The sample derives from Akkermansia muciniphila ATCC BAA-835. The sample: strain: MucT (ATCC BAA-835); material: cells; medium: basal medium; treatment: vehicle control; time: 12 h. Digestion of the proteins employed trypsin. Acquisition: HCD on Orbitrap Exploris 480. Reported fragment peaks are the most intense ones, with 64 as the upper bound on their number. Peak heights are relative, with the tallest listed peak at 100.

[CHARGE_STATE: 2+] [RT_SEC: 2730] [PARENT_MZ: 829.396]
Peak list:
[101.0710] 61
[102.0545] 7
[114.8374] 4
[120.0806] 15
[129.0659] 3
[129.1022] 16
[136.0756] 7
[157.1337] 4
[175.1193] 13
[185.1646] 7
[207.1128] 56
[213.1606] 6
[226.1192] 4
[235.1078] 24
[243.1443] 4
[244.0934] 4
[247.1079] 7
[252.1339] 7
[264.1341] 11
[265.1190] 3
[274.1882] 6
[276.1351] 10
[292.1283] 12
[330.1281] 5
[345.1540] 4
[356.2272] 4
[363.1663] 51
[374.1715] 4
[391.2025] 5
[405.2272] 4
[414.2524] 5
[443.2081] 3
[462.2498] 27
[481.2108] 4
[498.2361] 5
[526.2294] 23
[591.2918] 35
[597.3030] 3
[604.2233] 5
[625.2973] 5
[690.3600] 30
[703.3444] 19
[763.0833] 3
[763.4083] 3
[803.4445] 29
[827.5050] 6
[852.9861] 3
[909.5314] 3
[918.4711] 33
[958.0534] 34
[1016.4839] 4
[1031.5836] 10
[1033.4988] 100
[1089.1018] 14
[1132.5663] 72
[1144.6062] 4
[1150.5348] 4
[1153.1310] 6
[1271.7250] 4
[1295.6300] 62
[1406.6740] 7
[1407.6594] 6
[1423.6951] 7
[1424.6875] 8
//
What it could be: {"SFQYVDDLVEGMVR": "high, 99%"}
PTMs: none
Monoisotopic mass: 1656.7818 Da
Intensity explained: 80%
Protein: UDP-glucuronate decarboxylase (Amuc_1726, B2UMI8)
Fragment ions:
* 1033.4988 = y9
* 1132.5663 = y10
* 1295.6300 = y11
* 101.0710 = Imm-Q
* 207.1128 = a2
* 363.1663 = b3
* 591.2918 = y5
* 918.4711 = y8
* 690.3600 = y6
* 803.4445 = y7
* 462.2498 = y4
* 235.1078 = b2
* 526.2294 = b4
* 703.3444 = y12-H2O++
* 120.0806 = Imm-F
* 175.1193 = y1
* 292.1283 = internal QY
* 264.1341 = internal QY-CO
* 276.1351 = internal FQ
* 1424.6875 = y12 M+1
* 1406.6740 = y12-NH3
* 136.0756 = Imm-Y
* 185.1646 = internal LV-CO
* 1423.6951 = y12
* 102.0545 = Imm-E
* 274.1882 = y2
* 213.1606 = internal LV
* 498.2361 = a4
* 330.1281 = internal VDD
* 625.2973 = b5
* 405.2272 = y3
* 345.1540 = b3-H2O
* 597.3030 = a5